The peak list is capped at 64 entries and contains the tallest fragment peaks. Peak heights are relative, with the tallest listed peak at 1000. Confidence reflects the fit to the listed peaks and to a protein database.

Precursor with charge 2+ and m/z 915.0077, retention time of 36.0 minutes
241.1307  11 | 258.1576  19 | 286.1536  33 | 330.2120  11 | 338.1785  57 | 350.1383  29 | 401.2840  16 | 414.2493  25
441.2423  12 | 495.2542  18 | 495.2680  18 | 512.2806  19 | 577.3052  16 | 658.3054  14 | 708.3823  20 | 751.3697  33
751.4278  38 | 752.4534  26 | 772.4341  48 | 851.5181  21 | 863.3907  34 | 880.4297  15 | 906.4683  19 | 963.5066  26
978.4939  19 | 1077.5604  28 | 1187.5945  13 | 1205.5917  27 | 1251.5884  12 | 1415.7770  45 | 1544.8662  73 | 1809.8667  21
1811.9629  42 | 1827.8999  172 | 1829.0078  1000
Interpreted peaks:
258.1576 → a2
286.1536 → b2
338.1785 → y2
414.2493 → b3
708.3823 → y12^2+
751.3697 → y6
752.4534 → b6
772.4341 → y13^2+
851.5181 → b7
978.4939 → y8
1077.5604 → y9
1415.7770 → y12
1829.0078 → precursor
Candidate: WVKPQLVVQGQLDYR
Confidence: highly likely
Modifications: none; Monoisotopic mass: 1827.9996 Da; Mass error: +0.7 ppm; Explained intensity: 68%; Backbone bonds with an ion: 6 of 14; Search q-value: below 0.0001; Stretches of unproven order: W1-V2, P4-L6, V8-Q9, G10-D13, Y14-R15

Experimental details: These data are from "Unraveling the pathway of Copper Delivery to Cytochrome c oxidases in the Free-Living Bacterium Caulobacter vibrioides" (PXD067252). Taxon: Caulobacter vibrioides NA1000. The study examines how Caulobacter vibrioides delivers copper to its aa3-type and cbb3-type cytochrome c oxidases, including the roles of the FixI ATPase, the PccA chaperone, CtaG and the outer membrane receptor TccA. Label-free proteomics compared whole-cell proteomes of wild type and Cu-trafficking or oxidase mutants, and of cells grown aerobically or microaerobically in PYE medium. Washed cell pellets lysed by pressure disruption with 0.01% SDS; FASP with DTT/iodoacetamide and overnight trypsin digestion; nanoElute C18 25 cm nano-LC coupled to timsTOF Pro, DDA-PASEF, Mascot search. Recorded for this sample: strain: NA1000; material: whole cells. Protease: trypsin. Spectra were acquired on timsTOF Pro.